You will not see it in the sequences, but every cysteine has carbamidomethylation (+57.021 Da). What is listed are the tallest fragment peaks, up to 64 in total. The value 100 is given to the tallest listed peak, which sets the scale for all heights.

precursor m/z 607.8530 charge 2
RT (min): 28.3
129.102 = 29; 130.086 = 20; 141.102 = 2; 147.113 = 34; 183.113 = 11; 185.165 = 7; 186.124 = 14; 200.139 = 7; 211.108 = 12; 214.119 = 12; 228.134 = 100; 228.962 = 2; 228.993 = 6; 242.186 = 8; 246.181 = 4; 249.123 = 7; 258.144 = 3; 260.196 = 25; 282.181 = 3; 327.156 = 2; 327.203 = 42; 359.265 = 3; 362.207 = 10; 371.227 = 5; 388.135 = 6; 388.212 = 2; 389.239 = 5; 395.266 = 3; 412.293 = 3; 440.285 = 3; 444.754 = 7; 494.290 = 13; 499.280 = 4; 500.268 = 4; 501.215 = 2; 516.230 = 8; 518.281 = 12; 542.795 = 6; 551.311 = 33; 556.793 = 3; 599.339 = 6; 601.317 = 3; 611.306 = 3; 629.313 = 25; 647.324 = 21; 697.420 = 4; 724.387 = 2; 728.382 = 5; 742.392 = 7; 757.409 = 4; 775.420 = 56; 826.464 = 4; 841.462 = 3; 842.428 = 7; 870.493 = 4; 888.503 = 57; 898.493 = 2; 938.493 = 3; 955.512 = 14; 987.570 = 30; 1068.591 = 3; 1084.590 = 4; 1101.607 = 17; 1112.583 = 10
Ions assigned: no ion series assigned
Potential peptides: unknown

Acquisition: Recorded for this sample: organism: Metallosphaera javensis; material: whole cells; treatment: none (host monoculture). Enzyme: trypsin. How were the spectra acquired? On Orbitrap Exploris 480, using HCD.